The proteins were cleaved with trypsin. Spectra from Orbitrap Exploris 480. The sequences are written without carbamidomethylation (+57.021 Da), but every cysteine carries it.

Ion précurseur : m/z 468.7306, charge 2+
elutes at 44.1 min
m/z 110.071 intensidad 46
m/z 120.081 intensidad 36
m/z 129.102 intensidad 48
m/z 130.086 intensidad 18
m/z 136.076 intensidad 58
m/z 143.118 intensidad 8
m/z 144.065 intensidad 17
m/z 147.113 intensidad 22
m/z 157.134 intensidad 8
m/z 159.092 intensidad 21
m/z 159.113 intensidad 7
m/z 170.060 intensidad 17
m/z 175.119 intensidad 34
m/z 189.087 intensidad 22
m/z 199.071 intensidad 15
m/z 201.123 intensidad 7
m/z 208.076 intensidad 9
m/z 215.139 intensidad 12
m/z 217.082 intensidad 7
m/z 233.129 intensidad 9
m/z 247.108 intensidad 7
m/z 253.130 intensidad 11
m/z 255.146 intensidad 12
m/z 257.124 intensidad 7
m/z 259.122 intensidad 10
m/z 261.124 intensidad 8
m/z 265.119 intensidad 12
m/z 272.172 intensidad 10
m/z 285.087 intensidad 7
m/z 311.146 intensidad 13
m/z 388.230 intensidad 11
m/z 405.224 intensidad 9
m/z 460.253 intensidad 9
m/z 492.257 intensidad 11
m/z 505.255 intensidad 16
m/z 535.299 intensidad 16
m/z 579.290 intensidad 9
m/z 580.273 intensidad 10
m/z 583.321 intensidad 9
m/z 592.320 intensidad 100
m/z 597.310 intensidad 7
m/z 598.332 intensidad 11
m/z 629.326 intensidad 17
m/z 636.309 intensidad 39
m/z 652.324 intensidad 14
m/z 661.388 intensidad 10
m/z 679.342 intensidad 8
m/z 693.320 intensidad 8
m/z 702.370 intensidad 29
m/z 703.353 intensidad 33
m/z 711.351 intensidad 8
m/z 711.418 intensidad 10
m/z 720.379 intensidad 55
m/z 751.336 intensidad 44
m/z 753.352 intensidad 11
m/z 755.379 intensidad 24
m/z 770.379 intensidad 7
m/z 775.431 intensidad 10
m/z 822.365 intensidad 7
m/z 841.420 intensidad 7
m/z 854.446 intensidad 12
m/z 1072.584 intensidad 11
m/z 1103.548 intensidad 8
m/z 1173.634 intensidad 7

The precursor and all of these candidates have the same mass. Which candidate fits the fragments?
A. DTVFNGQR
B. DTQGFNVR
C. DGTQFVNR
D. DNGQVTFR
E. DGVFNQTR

B

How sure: near certain
Identified fragments: 592.32 is y5; 720.38 is y6; 120.08 is F immonium; 175.12 is y1; 703.35 is y6-NH3; 189.09 is a2; 535.30 is y4; 199.07 is b2-H2O; 388.23 is y3; 217.08 is b2